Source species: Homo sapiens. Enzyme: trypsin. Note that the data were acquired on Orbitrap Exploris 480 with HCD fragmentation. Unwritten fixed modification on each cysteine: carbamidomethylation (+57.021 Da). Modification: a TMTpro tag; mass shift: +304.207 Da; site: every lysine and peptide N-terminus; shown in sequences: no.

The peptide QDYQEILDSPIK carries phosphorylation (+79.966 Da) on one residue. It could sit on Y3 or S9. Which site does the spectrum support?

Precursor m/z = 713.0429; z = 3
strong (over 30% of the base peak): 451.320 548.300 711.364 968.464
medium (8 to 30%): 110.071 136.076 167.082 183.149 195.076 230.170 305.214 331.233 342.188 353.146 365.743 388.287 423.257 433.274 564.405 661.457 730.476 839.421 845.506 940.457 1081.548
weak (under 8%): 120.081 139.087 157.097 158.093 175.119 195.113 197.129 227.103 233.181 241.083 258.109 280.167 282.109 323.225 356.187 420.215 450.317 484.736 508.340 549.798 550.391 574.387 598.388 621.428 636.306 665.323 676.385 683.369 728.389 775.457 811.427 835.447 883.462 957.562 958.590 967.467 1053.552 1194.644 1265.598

Supporting ion data: b3 at 711.364, b4 at 839.421 and b5 at 968.464. Fit: S9, not Y3. The modified residue is S9: QDYQEILDS[Phospho]PIK.

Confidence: very strong, 99%
Annotated peaks:
m/z 451.32: y1
m/z 968.46: b5
m/z 548.30: b2
m/z 711.36: b3
m/z 839.42: b4
m/z 136.08: Imm-Y
m/z 564.41: y2
m/z 661.46: y3
m/z 845.51: y5-H3PO4
m/z 1081.55: b6
m/z 305.21: whole tag
m/z 423.26: y5-H3PO4++
m/z 730.48: y4-H3PO4
m/z 433.27: b1
m/z 365.74: y4-H3PO4++
m/z 331.23: y3++
m/z 958.59: y6-H3PO4
m/z 258.11: QE internal
m/z 683.37: a3
m/z 811.43: y4-NH3
m/z 1053.55: a6